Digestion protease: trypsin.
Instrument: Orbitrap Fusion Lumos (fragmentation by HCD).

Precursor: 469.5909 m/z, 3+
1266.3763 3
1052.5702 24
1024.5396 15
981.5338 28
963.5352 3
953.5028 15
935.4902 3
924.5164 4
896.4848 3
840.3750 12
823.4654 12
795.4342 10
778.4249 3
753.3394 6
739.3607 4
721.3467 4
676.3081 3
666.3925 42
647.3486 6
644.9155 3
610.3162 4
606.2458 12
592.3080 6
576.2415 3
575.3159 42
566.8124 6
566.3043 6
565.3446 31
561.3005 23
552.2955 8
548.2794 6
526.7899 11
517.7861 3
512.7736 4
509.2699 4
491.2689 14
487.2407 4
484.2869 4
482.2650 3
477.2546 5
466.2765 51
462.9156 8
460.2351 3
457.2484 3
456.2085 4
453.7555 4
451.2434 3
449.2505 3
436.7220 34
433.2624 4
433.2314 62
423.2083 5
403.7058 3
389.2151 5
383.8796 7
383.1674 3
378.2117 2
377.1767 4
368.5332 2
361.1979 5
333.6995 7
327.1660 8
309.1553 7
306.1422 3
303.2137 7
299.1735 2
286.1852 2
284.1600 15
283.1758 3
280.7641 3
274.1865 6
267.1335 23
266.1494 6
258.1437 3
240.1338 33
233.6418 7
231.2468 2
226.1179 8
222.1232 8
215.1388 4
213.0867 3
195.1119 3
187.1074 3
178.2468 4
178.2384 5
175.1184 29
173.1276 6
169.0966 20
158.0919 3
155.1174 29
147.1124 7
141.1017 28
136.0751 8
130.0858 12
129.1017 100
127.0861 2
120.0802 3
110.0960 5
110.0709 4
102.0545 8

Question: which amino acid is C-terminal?
Arginine, i.e. R.

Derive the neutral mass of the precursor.
The calculation (m/z − 1.00728) × 3 returns 1405.751 Da.

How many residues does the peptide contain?
Its length is 12 residues.

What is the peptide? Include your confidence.
1) E[Methyl]K[Methyl]PAGTETVYKR (high)

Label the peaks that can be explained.
466.2765 (y3), 666.3925 (y5), 565.3446 (y4), 175.1184 (y1), 561.3005 (y10(2+)), 1024.5396 (y9), 953.5028 (y8), 795.4342 (y6), 226.1179 (int PAG), 102.0545 (imm(E)), 327.1660 (int PAGT), 552.2955 (y10-18(2+)), 136.0751 (imm(Y)), 333.6995 (y5(2+)), 233.6418 (y3(2+)), 303.2137 (y2), 389.2151 (y6-18(2+)), 477.2546 (y8(2+)), 456.2085 (int PAGTE), 512.7736 (y9(2+)), 896.4848 (y7), 935.4902 (y8-18), 449.2505 (y3-17), 158.0919 (y1-17), 283.1758 (y4(2+)), 286.1852 (y2-17)

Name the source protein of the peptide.
Beta-galactosidase (CTM59_04480, A0A1P8JML9), residues 28 to 39 (other genes whose proteins hold it: 21).

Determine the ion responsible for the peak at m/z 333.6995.
What appears at m/z 333.6995 is y5(2+), namely the last 5 residues (TVYKR), charge 2+.

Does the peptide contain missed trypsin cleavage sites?
1, C-terminal to K11.

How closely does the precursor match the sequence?
The calculated m/z comes out at 469.5928, for an error of -4.0 ppm.